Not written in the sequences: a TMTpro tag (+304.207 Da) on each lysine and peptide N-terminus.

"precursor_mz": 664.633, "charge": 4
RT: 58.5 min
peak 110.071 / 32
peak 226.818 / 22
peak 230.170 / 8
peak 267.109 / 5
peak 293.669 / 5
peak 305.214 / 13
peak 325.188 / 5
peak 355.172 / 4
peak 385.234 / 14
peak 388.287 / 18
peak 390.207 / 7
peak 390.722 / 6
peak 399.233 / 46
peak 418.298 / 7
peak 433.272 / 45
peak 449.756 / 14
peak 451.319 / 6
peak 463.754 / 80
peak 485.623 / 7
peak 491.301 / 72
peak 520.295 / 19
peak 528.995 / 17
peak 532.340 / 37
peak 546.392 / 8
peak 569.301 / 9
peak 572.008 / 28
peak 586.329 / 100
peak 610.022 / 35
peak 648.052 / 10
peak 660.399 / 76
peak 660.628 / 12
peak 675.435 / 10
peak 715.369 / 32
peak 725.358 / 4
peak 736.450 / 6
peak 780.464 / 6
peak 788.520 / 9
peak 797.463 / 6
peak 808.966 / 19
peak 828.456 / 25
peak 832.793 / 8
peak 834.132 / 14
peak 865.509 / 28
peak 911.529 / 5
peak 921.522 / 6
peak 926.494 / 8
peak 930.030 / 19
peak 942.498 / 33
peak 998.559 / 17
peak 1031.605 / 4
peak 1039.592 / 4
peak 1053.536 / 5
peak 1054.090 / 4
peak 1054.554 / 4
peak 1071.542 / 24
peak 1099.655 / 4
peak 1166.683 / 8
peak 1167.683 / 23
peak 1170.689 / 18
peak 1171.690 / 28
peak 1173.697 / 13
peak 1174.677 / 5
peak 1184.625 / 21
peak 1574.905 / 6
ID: QVQHELKLENIEPVQSR (confident)
PTMs: only the fixed ones | Chemical formula: C104[13C]14H197N29[15N]4O35 | Calculated mass: 2654.5001 Da | Share of listed intensity explained: 77% | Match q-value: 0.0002 | Neutral mass: 2654.503 Da | Order taken from the database: P13-V14, Q15-R17
Fragment annotation: 110.07 [imm H] | 267.11 [internal HE] | 293.67 [y5 2+] | 305.21 [cleaved tag] | 325.19 [internal PVQ] | 390.21 [y3] | 390.72 [b4-NH3 2+] | 399.23 [b4 2+] | 433.27 [b1] | 463.75 [b5 2+] | 491.30 [b7 3+] | 520.30 [b6 2+] | 529.00 [b8 3+] | 532.34 [b2] | 546.39 [internal LK] | 569.30 [y5-NH3] | 572.01 [b9 3+] | 586.33 [y5] | 610.02 [b10 3+] | 660.40 [b3] | 675.44 [internal ELK] | 715.37 [y6] | 736.45 [b7 2+] | 788.52 [internal ELKL] | 797.46 [b4] | 808.97 [y11 2+] | 828.46 [y7] | 865.51 [y12 2+] | 921.52 [y13-NH3 2+] | 926.49 [b5] | 930.03 [y13 2+] | 942.50 [y8] | 998.56 [y14 2+] | 1039.59 [b6] | 1053.54 [y9-H2O] | 1071.54 [y9] | 1184.63 [y10]

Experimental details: Digestion was done with trypsin. Data were collected on Orbitrap Fusion Lumos.